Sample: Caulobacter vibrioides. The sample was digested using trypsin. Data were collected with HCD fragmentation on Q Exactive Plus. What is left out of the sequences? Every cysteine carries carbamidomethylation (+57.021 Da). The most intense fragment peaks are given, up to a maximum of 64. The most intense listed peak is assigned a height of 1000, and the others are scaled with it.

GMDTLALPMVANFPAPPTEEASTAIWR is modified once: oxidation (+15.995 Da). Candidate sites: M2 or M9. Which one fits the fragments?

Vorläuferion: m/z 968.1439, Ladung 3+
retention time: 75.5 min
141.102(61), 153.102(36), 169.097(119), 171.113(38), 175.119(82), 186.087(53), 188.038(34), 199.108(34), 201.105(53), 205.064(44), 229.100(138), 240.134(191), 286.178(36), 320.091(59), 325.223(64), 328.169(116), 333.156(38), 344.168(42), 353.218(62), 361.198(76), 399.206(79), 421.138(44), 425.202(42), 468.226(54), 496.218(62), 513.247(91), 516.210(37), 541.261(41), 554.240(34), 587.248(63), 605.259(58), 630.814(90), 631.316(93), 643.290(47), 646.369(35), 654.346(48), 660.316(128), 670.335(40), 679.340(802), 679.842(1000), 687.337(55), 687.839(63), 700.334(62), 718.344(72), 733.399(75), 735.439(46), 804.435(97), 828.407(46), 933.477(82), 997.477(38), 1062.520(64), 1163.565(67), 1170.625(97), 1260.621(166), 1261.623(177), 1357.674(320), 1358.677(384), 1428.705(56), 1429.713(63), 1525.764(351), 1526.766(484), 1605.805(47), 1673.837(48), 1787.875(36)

The site that agrees with b3 at 320.091, b6 at 605.259 and b7 at 718.344 is M2 and not M9. GM[Oxidation]DTLALPMVANFPAPPTEEASTAIWR, modified at M2.

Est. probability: 0.99
Peaks accounted for:
175.119  y1 +R
361.198  y2 +W
646.369  y5 +TAI
733.399  y6 +S
804.435  y7 +A
933.477  y8 +E
1062.520  y9 +E
1163.565  y10 +T
1260.621  y11 +P
630.814  y11++
1357.674  y12 +P
679.340  y12++
1428.705  y13 +A
1525.764  y14 +P
205.064  b2 +GM[Oxidation]
320.091  b3 +D
421.138  b4 +T
605.259  b6 +LA
718.344  b7 +L
344.168  y2-NH3
670.335  y12-H2O++
828.407  y15-NH3++
516.210  b5-H2O
541.261  b6-CH4SO
587.248  b6-H2O
654.346  b7-CH4SO
700.334  b7-H2O
141.102  int PA-CO
169.097  int PA
171.113  int VA
186.087  int AN
199.108  int PT
201.105  int PM-CO
229.100  int PM
286.178  int TLA
328.169  int PMV
333.156  int ANF
399.206  int PMVA
425.202  int PPTE
513.247  int PMVAN
660.316  int PMVANF
631.316  y11++ M+1
679.842  y12++ M+1
1261.623  y11 M+1
1358.677  y12 M+1
1429.713  y13 M+1
1526.766  y14 M+1